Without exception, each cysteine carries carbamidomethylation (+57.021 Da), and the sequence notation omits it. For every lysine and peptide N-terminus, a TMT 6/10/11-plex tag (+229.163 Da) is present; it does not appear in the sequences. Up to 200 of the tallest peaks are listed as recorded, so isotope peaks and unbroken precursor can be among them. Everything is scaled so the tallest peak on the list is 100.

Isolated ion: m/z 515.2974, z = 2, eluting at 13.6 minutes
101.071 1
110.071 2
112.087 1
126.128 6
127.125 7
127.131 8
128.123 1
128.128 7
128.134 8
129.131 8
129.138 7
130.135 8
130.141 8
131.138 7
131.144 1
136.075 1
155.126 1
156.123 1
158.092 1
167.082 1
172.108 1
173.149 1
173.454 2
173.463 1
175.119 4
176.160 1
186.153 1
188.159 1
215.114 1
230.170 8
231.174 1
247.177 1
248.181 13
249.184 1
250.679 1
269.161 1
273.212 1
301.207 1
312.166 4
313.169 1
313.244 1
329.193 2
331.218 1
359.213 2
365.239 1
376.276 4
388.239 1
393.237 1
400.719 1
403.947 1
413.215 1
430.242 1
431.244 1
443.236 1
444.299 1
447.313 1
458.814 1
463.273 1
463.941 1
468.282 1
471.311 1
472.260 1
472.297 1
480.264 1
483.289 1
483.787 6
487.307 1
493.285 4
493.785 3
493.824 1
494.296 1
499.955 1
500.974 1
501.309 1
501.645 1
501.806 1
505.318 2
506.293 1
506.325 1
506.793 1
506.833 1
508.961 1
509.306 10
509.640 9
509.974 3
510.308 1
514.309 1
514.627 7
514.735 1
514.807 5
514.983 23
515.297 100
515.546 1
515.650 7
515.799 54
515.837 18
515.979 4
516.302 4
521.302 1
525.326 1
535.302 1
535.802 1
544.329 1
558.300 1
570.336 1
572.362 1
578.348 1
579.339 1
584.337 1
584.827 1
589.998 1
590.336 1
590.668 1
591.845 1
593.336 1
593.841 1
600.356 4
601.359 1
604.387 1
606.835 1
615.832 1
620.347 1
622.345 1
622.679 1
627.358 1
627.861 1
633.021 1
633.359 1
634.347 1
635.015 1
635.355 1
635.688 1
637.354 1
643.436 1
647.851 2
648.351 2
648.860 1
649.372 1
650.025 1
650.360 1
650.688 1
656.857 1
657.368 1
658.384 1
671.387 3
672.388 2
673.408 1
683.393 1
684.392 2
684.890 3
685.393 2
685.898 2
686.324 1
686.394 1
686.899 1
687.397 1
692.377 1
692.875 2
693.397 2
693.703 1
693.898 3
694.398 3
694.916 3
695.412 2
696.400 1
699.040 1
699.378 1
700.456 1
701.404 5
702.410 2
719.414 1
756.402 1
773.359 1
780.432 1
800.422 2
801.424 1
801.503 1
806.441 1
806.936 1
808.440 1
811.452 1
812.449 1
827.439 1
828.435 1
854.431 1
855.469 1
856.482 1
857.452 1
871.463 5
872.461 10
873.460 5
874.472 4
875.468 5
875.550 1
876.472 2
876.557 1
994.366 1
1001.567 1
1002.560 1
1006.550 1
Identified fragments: 175.119 (y1) | 329.193 (y3) | 430.242 (y4) | 558.300 (y5) | 671.387 (y6) | 359.213 (b1) | 472.297 (b2) | 600.356 (b3) | 701.404 (b4) | 158.092 (y1-NH3) | 215.114 (y2-NH3) | 312.166 (y3-NH3) | 413.215 (y4-NH3) | 683.393 (b4-H2O) | 331.218 (a1) | 444.299 (a2) | 572.362 (a3) | 673.408 (a4) | 506.293 (p-H2O 2+) | 515.297 (p 2+) | 101.071 (immonium Q) | 112.087 (immonium R-NH3) | 230.170 (tag ion) | 126.128 (reporter) | 127.125 (reporter) | 127.131 (reporter) | 128.123 (reporter) | 128.128 (reporter) | 128.134 (reporter) | 129.131 (reporter) | 129.138 (reporter) | 130.135 (reporter) | 130.141 (reporter) | 131.138 (reporter) | 131.144 (reporter) | 231.174 (tag ion isotope) | 313.169 (y3-NH3 isotope) | 506.793 (p-H2O 2+ isotope) | 515.799 (p 2+ isotope) | 516.302 (p 2+ 2nd isotope) | 601.359 (b3 isotope) | 672.388 (y6 isotope) | 702.410 (b4 isotope)
Proposed sequence: ELQTPGR
Conf.: very likely
Modifications: only the fixed ones
Molecular formula: C41[13C]4H77N12[15N]O14
Precursor error: -1.5 ppm
Bond coverage: 5 of 6
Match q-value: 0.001
From protein: Caspase-8 (CASP8, Q14790)
Position in protein: 89-95
Organism: Homo sapiens
Measured neutral mass: 1028.580 Da
Order not fixed by the main ion series: P5-G6

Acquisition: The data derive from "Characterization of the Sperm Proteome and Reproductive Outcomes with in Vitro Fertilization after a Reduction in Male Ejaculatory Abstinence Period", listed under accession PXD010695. Organism: Homo sapiens. The peptides result from digestion with trypsin. MS/MS on Orbitrap Fusion, fragmentation by HCD.